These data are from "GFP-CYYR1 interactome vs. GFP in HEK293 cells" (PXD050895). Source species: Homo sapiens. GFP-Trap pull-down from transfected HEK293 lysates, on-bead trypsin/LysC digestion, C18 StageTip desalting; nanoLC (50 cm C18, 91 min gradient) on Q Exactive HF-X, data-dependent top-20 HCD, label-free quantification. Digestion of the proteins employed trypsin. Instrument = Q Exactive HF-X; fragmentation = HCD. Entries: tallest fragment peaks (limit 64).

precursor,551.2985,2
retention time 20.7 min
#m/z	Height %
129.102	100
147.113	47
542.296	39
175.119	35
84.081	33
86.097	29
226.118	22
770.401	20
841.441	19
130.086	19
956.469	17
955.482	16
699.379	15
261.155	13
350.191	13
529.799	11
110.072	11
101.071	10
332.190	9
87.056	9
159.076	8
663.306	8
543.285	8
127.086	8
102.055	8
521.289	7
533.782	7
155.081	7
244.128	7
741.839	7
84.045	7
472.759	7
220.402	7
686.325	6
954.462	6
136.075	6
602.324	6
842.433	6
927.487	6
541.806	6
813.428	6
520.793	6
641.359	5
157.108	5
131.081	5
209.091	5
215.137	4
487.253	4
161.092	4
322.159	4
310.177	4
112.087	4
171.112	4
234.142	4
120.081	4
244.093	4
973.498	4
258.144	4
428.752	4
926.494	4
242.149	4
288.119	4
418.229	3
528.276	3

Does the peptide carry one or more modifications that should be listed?
No, none to report.

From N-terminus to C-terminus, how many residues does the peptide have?
It has 9 residues.

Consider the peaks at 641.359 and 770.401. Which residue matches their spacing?
With a residue mass of 129.043, glutamate (E) matches the gap of 129.042.

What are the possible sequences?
{"LERELEANK": 0.99}

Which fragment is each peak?
y1-H2O 129.102
y1 147.113
p-H2O^2+ 542.296
Imm-K-NH3 84.081
Imm-L/I 86.097
b6 770.401
b7 841.441
y1-NH3 130.086
b8 955.482
y2 261.155
y3 332.190
Imm-N 87.056
Imm-E 102.055
y2-NH3 244.128
Imm-E-H2O 84.045
y7-NH3 842.433
a8 927.487
b5 641.359
a2 215.137
Imm-R-NH3 112.087
b4 528.276

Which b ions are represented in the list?
b4, b5, b6, b7 and b8.